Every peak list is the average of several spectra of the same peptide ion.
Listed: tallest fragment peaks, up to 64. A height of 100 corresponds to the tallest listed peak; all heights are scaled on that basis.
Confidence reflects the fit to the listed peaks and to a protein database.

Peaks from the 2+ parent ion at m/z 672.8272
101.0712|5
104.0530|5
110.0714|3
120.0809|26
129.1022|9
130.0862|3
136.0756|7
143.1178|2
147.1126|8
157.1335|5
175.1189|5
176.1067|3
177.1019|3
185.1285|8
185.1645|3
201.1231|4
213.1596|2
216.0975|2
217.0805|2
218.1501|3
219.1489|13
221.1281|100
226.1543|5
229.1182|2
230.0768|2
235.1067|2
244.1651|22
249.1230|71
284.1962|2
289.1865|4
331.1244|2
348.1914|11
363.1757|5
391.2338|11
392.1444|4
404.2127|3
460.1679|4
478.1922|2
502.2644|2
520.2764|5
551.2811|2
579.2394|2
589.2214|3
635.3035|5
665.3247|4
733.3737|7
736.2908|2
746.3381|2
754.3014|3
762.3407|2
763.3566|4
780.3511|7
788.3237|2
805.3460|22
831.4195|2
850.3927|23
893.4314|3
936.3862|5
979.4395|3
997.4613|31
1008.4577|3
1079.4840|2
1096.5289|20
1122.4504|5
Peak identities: y1 at 147.1126, y2 at 244.1651, y3 at 391.2338, y4 at 520.2764, y5 at 635.3035, y6 at 763.3566, y7 at 850.3927, y8 at 997.4613, y9 at 1096.5289, b2 at 249.1230, b3 at 348.1914, y1-H2O at 129.1022, y1-NH3 at 130.0862, y2-H2O at 226.1543, y4-H2O at 502.2644, y6-NH3 at 746.3381, a2 at 221.1281, int. SQ at 216.0975, int. FS at 235.1067, int. SQD at 331.1244, int. DEF at 392.1444, int. SQDE at 460.1679, int. FSQD at 478.1922, imm(Q) at 101.0712, imm(F) at 120.0809
Best match: TFVFSQDEFPK
Match probability: 99%
Formula: C64H89N13O19
Explained intensity: 70%
Protein: Acetyl-CoA acetyltransferase (atoB, P76461)
Protein positions: 211-221
Taxon: Escherichia coli

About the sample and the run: The sample analysed here came from Escherichia coli. Fragmentation was carried out by HCD.